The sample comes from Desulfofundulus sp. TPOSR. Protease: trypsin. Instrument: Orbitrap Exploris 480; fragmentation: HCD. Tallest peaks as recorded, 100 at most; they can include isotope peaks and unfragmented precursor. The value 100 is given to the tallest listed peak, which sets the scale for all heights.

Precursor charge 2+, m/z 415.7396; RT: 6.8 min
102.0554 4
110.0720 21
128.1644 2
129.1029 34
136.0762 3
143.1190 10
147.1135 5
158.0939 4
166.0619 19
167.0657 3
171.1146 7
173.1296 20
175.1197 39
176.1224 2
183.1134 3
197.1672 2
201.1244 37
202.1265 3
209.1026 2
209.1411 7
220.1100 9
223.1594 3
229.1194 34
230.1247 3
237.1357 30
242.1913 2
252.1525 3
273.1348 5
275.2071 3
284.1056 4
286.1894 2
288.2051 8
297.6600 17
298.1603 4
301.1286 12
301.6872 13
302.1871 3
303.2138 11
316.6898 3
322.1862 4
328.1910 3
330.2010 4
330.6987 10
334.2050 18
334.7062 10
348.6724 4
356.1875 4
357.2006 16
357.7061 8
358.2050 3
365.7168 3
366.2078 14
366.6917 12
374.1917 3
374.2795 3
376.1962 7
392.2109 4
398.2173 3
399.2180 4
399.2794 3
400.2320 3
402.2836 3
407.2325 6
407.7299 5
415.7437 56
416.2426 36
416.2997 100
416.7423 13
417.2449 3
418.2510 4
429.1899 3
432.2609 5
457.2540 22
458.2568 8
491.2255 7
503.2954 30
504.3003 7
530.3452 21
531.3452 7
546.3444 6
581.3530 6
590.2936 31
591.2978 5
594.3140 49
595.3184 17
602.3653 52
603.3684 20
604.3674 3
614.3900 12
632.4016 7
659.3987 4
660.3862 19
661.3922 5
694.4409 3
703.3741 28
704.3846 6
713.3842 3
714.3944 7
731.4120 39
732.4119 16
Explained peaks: y1 +R at 175.1197, y2 +K at 303.2138, y3 +E at 432.2609, y4 +A at 503.2954, y4^2 at 252.1525, y5 +V at 602.3653, y5^2 at 301.6872, y6 +E at 731.4120, y6^2 at 366.2078, b2 +VE at 229.1194, b3 +V at 328.1910, b4 +A at 399.2180, y1-17 at 158.0939, y2-17 at 286.1894, y6-18 at 713.3842, y6-17 at 714.3944, y6-18^2 at 357.2006, a2 at 201.1244, prec-17^2 at 407.2325, prec^2 at 415.7437, imm(E) at 102.0554, y1 isotope at 176.1224, a2 isotope at 202.1265, b2 isotope at 230.1247, y5^2 isotope at 302.1871, y6-18^2 isotope at 357.7061, y6-18^2 2nd isotope at 358.2050, prec-17^2 isotope at 407.7299, prec^2 isotope at 416.2426, prec^2 2nd isotope at 416.7423, prec^2 3rd isotope at 417.2449, y4 isotope at 504.3003, y5 isotope at 603.3684, y5 2nd isotope at 604.3674, y6 isotope at 732.4119
Call: VEVAEKR
Certainty: 90%
Chemical formula: C35H63N11O12 | Matched intensity: 42% | Bond coverage: 6 of 6 | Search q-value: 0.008 | Observed mass: 829.465 Da | Stretches of unproven order: none